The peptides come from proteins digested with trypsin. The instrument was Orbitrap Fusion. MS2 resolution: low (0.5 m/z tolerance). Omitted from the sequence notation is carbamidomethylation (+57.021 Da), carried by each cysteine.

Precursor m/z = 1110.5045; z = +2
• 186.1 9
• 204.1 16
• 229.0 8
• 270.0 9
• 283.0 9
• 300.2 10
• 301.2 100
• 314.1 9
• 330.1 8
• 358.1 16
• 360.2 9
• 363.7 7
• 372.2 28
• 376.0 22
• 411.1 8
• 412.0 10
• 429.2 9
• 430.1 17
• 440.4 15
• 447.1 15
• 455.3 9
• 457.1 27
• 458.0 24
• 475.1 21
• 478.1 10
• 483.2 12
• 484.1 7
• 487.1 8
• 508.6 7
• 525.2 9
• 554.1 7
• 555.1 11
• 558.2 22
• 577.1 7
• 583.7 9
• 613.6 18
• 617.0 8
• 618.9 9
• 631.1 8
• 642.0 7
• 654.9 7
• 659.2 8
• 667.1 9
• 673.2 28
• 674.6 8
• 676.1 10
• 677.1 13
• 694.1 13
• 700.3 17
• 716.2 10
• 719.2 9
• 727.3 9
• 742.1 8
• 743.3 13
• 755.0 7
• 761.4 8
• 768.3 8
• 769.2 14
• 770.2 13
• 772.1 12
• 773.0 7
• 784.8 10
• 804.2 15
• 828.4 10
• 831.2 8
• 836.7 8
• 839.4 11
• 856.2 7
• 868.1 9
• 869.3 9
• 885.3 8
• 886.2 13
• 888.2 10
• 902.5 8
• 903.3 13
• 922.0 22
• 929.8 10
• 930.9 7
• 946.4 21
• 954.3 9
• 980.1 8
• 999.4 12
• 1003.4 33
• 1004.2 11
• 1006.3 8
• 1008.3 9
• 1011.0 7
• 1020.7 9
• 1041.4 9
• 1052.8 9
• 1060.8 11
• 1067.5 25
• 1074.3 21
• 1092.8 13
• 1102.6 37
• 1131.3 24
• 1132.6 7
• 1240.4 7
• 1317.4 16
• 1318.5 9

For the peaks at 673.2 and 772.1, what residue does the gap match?
The spacing of 98.9 matches valine (V), whose residue mass is 99.1.

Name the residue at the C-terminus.
Lysine, i.e. K.

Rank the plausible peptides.
SSSNVNSQVGEGAGSSVDADAPGK
Certainty: 99%
Competing matches: none close

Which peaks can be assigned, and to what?
y2 at 204.1, y3-H2O at 283.0, y3 at 301.2, b4-H2O at 358.1, y4 at 372.2, b4 at 376.0, a5 at 447.1, b5-H2O at 457.1, b5 at 475.1, y5 at 487.1, y6 at 558.2, b7-NH3 or y15++ at 659.2, y7 at 673.2, b7 at 676.1, y8 at 772.1, y8 M+1 at 773.0, b8 at 804.2, b9-H2O at 885.3, b9-NH3 at 886.2, b9 at 903.3, y10 at 946.4, y21++ at 980.1, y11 at 1003.4, y11 M+1 at 1004.2, y12 at 1074.3, y13 at 1131.3, y15 at 1317.4, y15 M+1 at 1318.5